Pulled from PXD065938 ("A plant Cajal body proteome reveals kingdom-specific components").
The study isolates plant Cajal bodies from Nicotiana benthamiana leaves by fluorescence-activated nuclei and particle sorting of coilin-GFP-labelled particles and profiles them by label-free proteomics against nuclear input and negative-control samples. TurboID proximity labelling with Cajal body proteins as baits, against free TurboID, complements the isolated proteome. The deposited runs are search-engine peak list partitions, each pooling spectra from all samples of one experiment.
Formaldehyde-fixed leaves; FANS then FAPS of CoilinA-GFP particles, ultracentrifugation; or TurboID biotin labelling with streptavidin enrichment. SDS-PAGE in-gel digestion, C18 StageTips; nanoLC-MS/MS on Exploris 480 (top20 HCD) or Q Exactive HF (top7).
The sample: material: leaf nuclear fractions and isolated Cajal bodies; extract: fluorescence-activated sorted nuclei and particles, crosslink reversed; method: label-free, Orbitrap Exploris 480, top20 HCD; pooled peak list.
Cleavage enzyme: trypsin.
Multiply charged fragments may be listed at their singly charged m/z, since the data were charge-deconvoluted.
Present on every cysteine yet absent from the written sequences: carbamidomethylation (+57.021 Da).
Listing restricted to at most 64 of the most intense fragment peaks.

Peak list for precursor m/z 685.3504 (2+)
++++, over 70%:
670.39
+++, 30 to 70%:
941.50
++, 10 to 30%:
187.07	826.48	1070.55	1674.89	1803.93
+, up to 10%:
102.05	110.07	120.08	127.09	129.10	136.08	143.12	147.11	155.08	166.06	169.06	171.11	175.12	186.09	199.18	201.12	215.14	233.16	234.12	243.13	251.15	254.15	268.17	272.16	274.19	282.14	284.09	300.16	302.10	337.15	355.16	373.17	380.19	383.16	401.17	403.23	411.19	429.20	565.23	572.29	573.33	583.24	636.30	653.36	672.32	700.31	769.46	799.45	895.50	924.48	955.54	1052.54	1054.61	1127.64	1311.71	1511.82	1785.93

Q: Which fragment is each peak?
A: 175.12 y_1 +R; 274.19 y_2 +V; 403.23 y_3 +E; 573.33 y_5 +GL; 670.39 y_6 +P; 769.46 y_7 +V; 826.48 y_8 +G; 941.50 y_9 +N[Deamidated]; 1070.55 y_10 +E; 187.07 b_2 +EG; 300.16 b_3 +L; 429.20 b_4 +E; 700.31 b_7 +N[Deamidated]GV; 653.36 y_6-NH3; 924.48 y_9-NH3; 1052.54 y_10-H2O; 169.06 b_2-H2O; 282.14 b_3-H2O; 411.19 b_4-H2O; 583.24 b_6-H2O; 102.05 a_1; 272.16 a_3; 672.32 a_7; 127.09 PG-CO internal; 143.12 GL-CO internal; 155.08 PG internal; 171.11 GL internal; 215.14 LE-CO internal; 243.13 LE internal; 254.15 GVP internal; 268.17 PGL internal; 284.09 EN[Deamidated]G-H2O internal; 302.10 EN[Deamidated]G internal; 401.17 EN[Deamidated]GV internal

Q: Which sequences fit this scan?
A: EGLEN[Deamidated]GVPGLEVR
Est. probability: 0.99

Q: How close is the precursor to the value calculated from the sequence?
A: The expected m/z is 685.3515, making the error -1.7 ppm.

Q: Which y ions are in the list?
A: y1, y2, y3, y5, y6, y7, y8, y9 and y10.

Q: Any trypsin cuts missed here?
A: None.

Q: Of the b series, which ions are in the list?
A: b2, b3, b4 and b7.